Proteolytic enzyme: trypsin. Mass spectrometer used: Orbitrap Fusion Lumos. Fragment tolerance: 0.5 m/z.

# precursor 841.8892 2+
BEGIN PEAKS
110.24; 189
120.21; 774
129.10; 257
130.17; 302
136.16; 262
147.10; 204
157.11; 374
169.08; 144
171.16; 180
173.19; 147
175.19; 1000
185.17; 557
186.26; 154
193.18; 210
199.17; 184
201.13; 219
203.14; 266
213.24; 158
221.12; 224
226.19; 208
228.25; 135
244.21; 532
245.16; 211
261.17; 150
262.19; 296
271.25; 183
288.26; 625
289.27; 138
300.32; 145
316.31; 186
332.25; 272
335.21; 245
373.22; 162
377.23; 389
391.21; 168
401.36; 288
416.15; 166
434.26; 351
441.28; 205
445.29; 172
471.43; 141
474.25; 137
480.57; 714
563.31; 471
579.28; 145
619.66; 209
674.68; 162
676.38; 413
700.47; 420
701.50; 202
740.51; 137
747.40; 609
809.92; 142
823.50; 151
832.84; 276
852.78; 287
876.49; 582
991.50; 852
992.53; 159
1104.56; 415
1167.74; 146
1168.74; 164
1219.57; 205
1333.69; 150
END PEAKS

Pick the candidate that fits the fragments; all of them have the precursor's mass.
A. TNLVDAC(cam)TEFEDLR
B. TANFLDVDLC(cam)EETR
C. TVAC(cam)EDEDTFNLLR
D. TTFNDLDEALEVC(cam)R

It's D: TTFNDLDEALEVC(cam)R.

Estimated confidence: secure, 99%
Assignments:
335.21  y2
434.26  y3
563.31  y4
676.38  y5
747.40  y6
876.49  y7
991.50  y8
1104.56  y9
1219.57  y10
1333.69  y11
203.14  b2
579.28  b5
157.11  y1-H2O
416.15  y3-H2O
185.17  b2-H2O
332.25  b3-H2O
175.19  y1 or a2
832.84  parent-H2O^2
120.21  imm(F)
992.53  y8+i